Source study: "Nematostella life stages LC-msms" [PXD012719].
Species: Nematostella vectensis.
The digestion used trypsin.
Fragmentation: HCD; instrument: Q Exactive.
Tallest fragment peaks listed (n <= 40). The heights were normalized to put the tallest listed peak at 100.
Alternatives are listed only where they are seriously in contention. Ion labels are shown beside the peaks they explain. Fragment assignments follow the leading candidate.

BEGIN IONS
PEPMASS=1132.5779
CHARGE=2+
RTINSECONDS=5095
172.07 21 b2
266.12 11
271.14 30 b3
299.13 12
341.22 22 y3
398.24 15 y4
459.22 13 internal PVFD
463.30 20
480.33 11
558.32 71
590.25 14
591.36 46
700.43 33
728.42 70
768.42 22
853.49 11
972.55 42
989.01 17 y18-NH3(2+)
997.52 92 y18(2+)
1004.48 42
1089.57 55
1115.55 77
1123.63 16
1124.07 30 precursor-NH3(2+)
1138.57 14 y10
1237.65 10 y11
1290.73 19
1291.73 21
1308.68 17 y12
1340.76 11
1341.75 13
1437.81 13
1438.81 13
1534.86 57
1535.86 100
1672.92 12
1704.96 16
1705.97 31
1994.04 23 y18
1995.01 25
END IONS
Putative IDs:
- NGVPVFDNLAVNRPC(+57.02)VNGPPK: 90%
Mods: carbamidomethylation on C15
Elemental formula: C99H158N30O29S
Monoisotopic mass: 2263.1532 Da
Intensity explained: 26%
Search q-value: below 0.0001
Protein match: 3-keto-disaccharide hydrolase domain-containing protein (NEMVEDRAFT_v1g246689, A7SQ30)
Location: 486-506